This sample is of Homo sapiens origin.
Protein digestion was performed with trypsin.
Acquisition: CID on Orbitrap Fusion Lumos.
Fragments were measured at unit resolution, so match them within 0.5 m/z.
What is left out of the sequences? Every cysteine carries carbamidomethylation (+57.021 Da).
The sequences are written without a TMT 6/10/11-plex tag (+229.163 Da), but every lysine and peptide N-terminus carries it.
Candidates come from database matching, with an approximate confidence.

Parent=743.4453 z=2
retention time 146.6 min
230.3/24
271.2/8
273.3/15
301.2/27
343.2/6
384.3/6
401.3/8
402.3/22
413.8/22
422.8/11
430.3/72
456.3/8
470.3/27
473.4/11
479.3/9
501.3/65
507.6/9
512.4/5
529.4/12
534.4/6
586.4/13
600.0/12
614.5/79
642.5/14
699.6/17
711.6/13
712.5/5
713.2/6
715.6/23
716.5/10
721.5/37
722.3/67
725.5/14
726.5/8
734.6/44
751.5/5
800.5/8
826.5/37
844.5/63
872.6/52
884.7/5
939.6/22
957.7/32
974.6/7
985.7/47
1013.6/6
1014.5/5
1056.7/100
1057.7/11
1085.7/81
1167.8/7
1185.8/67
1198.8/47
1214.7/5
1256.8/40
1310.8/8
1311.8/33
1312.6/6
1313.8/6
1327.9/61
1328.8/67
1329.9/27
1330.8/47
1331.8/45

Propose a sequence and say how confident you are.
AEALETLQIIR
Estimated probability: 99%
Not ruled out: none found

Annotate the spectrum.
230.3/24 unassigned
271.2/8 y2-NH3
273.3/15 a1
301.2/27 b1
343.2/6 unassigned
384.3/6 y3-NH3
401.3/8 y3
402.3/22 a2
413.8/22 unassigned
422.8/11 unassigned
430.3/72 b2
456.3/8 unassigned
470.3/27 unassigned
473.4/11 a3
479.3/9 unassigned
501.3/65 b3
507.6/9 unassigned
512.4/5 y4-NH3
529.4/12 y4
534.4/6 unassigned
586.4/13 a4
600.0/12 unassigned
614.5/79 b4
642.5/14 y5
699.6/17 unassigned
711.6/13 unassigned
712.5/5 unassigned
713.2/6 unassigned
715.6/23 unassigned
716.5/10 unassigned
721.5/37 unassigned
722.3/67 unassigned
725.5/14 b5-H2O or y6-H2O
726.5/8 unassigned
734.6/44 parent-H2O^2
751.5/5 unassigned
800.5/8 unassigned
826.5/37 b6-H2O
844.5/63 b6
872.6/52 y7
884.7/5 unassigned
939.6/22 b7-H2O
957.7/32 b7
974.6/7 unassigned
985.7/47 y8
1013.6/6 unassigned
1014.5/5 unassigned
1056.7/100 y9
1057.7/11 y9+i
1085.7/81 b8
1167.8/7 y10-H2O
1185.8/67 y10
1198.8/47 b9
1214.7/5 unassigned
1256.8/40 unassigned
1310.8/8 unassigned
1311.8/33 b10
1312.6/6 unassigned
1313.8/6 unassigned
1327.9/61 unassigned
1328.8/67 unassigned
1329.9/27 unassigned
1330.8/47 unassigned
1331.8/45 unassigned

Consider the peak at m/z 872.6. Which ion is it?
The identity of the m/z 872.6 peak is y7: the last 7 residues (ETLQIIR), charge 1+.

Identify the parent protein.
DNA repair protein RAD51 homolog 3 (RAD51C, O43502), residues 55 to 65.

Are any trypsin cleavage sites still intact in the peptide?
No missed sites.